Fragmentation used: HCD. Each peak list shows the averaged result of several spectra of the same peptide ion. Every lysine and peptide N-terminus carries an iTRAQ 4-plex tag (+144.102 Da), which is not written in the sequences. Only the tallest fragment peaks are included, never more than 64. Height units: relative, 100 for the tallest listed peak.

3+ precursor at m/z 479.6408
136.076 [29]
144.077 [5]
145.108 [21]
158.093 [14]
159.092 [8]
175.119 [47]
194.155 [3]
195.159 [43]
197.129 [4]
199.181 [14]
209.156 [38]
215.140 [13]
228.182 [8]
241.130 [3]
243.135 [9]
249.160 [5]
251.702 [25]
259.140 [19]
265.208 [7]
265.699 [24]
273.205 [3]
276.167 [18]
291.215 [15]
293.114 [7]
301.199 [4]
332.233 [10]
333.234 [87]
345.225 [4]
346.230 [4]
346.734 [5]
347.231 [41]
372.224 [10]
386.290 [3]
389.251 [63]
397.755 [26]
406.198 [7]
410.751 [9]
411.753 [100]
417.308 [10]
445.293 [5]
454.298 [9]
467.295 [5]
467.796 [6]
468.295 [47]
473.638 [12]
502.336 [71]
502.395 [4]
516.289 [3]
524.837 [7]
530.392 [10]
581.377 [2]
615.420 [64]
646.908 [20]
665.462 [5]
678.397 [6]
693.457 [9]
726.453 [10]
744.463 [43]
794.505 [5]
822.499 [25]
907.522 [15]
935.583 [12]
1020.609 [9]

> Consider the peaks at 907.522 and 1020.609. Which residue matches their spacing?
A gap of 113.087 fits leucine or isoleucine (L/I), residue mass 113.084.

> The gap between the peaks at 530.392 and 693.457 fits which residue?
The spacing comes out at 163.065. That corresponds to tyrosine (Y), residue mass 163.063.

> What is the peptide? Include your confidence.
KLYELIITR
Reliability: very high
Other candidates: n/a

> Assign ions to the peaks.
175.119  y1
276.167  y2
389.251  y3
502.336  y4
615.420  y5
744.463  y6
907.522  y7
1020.609  y8
417.308  b1
209.156  b1²⁺
530.392  b2
265.699  b2²⁺
693.457  b3
347.231  b3²⁺
822.499  b4
411.753  b4²⁺
935.583  b5
468.295  b5²⁺
524.837  b6²⁺
581.377  b7²⁺
158.093  y1-NH3
259.140  y2-NH3
372.224  y3-NH3
726.453  y6-H2O
502.395  a2
665.462  a3
794.505  a4
473.638  parent-H2O³⁺
197.129  int(IT-H2O)
215.140  int(IT)
243.135  int(EL)
293.114  int(YE)
406.198  int(LYE)
136.076  imm Y
145.108  tag ion